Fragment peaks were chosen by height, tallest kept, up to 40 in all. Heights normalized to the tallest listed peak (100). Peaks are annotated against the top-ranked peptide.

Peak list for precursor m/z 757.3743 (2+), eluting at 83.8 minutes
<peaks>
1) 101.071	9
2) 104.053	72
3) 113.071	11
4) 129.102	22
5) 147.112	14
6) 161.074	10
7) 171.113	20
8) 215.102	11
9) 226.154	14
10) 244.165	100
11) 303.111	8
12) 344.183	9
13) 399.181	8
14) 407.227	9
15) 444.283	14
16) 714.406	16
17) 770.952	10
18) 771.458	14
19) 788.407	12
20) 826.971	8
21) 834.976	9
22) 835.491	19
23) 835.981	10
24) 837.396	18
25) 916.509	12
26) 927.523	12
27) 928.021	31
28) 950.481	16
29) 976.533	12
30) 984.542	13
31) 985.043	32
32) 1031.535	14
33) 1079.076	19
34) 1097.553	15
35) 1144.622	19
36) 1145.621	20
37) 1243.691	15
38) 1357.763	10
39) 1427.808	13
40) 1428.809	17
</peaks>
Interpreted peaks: 147.112 -> y1+ +K, 244.165 -> y2+ +P, 407.227 -> y3+ +Y, 837.396 -> y7+, 950.481 -> y8+ +L, 1097.553 -> y9+ +F, 215.102 -> b2+ +VD, 129.102 -> y1-H2O+, 226.154 -> y2-H2O+
Top candidate: VDTTFLSDDIYPK [99%]
Mods: none
Formula: C69H104N14O24
Monoisotopic mass: 1512.7348 Da
Bonds covered: 7 of 12
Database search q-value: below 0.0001
Measured neutral mass: 1512.734 Da
Probable second peptide in the scan: LGMNGQQIALVLDKQTDSLPK, charge 3, m/z 757.08; its peaks: 171.113 -> b2+, 444.283 -> y4+, 788.407 -> y7+, 916.509 -> y8+, 1031.535 -> y9+, 1144.622 -> y10+, 1243.691 -> y11+, 1427.808 -> y13+

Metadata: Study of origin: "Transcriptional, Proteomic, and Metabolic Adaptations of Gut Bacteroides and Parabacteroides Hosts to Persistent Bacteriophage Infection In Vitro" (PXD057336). Cleavage enzyme: trypsin. Fragmentation by HCD; spectra measured on Orbitrap Exploris 480.